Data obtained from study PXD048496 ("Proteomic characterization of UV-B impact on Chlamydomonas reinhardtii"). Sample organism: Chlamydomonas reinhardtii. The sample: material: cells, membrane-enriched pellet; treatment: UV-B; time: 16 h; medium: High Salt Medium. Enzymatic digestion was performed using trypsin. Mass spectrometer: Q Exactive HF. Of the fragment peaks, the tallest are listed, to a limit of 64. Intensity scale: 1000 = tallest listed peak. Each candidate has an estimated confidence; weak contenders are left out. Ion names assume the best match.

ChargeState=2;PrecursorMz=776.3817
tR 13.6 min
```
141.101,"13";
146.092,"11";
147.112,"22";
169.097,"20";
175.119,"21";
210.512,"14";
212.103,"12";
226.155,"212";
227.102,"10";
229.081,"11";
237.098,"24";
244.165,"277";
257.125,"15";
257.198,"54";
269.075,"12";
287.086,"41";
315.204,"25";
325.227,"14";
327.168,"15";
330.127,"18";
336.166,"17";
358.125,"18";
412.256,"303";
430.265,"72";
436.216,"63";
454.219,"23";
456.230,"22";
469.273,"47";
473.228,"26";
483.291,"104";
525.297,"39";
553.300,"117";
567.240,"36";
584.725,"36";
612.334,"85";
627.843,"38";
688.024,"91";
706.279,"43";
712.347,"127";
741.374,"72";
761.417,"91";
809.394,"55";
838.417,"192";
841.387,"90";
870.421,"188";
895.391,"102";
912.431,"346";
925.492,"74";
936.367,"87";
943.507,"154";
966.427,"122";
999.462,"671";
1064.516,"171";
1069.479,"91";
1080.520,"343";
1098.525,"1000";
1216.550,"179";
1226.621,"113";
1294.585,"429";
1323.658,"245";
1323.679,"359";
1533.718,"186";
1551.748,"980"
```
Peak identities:
147.112,y1
244.165,y2
315.204,y3
412.256,y4
483.291,y5
612.334,y6
741.374,y7
870.421,y8
999.462,y9
1098.525,y10
1226.621,y11
1323.679,y12
229.081,b2
553.300,b5
1069.479,b9
226.155,y2-H2O
1080.520,y10-H2O
436.216,b4-H2O
1551.748,p
141.101,int(AP-CO)
169.097,int(AP)
330.127,int(EEA)
712.347,int(PKVEEE)
Putative peptide: [Formyl]-EAPKVEEEEAPAPK
Chance of being right: 0.85
Mods: formylation on the N-terminus | Chemical formula: C67H106N16O26 | Calculated mass: 1550.7464 Da | Error: +1.6 ppm | Intensity explained: 61% | Backbone bonds with an ion: 12 of 13 | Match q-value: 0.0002 | Protein: Uncharacterized protein (CHLRE_02g081250v5, A0A2K3E0L8) | Measured neutral mass: 1550.749 Da | Stretches of unproven order: E1-A2